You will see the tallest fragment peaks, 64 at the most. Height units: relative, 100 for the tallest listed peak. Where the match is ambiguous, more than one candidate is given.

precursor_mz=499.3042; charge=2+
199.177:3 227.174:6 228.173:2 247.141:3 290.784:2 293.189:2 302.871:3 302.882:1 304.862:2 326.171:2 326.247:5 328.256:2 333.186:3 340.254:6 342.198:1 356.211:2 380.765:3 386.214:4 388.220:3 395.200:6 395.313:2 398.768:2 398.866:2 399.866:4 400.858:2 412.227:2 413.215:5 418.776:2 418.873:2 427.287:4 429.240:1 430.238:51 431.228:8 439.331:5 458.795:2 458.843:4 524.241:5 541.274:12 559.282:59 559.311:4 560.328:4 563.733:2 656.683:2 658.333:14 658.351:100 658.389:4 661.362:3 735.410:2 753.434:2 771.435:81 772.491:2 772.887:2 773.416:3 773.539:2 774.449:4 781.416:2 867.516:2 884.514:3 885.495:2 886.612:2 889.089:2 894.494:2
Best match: LLLVEPSAR
Conf.: very strong, 99%
Mods: none
Mass error: -2.9 ppm
Share of listed intensity explained: 71%
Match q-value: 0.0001
Protein match: N-acetylglutamate synthase domain protein (CCNA_00191, A0A0H3C2Z8)
Location: 82-90
Precursor neutral mass: 996.594 Da
Order not fixed by the main ion series: S7-R9
Identified fragments:
- a2, 199.177
- b2, 227.174
- int VEP, 326.171
- y3, 333.186
- b3, 340.254
- int LVE, 342.198
- y4-H2O, 412.227
- y4-NH3, 413.215
- y4, 430.238
- b4, 439.331
- y5-H2O, 541.274
- y5, 559.282
- y6, 658.351
- y7-H2O, 753.434
- y7, 771.435
- y8, 884.514

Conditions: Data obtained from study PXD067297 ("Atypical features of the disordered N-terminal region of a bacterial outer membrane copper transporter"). Derived from Caulobacter vibrioides NA1000. The sample: strain: NA1000; medium: PYE. Enzyme: trypsin. The experiment used timsTOF Pro as its mass spectrometer.